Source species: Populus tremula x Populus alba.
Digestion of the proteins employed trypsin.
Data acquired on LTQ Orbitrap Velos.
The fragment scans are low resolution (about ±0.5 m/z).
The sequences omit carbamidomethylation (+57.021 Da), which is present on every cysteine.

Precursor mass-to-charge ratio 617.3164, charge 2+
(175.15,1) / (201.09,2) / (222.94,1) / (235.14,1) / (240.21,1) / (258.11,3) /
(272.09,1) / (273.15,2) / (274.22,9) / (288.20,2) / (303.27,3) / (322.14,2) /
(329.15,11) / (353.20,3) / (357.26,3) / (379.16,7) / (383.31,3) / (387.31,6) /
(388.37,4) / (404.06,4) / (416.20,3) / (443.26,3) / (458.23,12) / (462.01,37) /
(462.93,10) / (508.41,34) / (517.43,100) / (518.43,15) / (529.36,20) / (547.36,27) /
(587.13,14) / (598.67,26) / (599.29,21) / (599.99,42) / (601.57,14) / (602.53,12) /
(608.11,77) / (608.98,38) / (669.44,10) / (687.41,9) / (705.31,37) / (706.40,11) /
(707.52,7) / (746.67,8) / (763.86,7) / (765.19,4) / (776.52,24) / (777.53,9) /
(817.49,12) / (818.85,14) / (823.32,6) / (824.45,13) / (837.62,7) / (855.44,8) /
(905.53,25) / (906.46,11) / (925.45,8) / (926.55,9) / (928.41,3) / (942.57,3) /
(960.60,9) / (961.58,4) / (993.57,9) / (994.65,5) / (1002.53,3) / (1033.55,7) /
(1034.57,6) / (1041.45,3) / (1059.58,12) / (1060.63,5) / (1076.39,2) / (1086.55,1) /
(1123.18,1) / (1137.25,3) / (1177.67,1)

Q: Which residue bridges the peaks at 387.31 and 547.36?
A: The residue matching the gap of 160.05 is cysteine (C) with carbamidomethylation, residue mass 160.03.

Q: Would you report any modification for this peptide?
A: None.

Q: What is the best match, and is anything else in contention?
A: SIQEASACIVR (0.99)

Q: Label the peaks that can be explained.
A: {"y1": 175.15, "y2": 274.22, "y3": 387.31, "y4": 547.36, "y6": 705.31, "y6^2": 353.20, "y7": 776.52, "y8": 905.53, "y9": 1033.55, "y9^2": 517.43, "b2": 201.09, "b3": 329.15, "b4": 458.23, "b7": 687.41, "b9": 960.60, "b10": 1059.58, "y9-H2O^2": 508.41, "b6-NH3": 599.29, "b7-H2O": 669.44, "b9-H2O": 942.57, "b5 or y4-H2O": 529.36, "prec-H2O^2": 608.11, "y6 iso1": 706.40, "y7 iso1": 777.53, "y8 iso1": 906.46, "b9 iso1": 961.58, "y9 iso1": 1034.57, "b10 iso1": 1060.63}

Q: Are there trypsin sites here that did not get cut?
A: Zero missed sites.